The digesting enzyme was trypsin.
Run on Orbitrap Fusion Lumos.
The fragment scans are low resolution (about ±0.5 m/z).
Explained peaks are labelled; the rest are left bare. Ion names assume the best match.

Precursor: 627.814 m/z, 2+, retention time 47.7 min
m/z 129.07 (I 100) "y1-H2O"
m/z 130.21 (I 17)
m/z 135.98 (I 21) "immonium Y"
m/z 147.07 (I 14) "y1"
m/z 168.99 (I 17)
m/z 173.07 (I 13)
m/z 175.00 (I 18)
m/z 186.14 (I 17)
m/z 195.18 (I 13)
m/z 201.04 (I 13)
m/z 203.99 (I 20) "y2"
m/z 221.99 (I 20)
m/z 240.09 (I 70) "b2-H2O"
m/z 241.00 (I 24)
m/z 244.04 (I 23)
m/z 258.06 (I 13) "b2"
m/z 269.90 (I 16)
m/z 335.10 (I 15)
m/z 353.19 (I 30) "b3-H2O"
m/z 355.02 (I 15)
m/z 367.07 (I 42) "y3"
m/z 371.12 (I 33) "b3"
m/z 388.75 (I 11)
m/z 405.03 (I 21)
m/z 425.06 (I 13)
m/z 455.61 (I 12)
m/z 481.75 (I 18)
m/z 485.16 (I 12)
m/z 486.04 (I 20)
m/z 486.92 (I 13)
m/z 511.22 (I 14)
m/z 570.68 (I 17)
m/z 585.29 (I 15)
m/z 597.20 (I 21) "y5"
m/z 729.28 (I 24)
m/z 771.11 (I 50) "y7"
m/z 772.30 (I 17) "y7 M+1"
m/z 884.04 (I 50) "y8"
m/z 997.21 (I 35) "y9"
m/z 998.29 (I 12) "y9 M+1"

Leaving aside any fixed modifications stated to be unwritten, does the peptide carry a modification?
No, none.

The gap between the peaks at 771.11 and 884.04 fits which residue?
The step is 112.93; leucine or isoleucine (L/I) has residue mass 113.08 and matches it.

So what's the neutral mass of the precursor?
1253.613 Da [(m/z − 1.00728) × 2].

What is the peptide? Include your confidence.
EKILSSDDYGK
Est. probability: 99%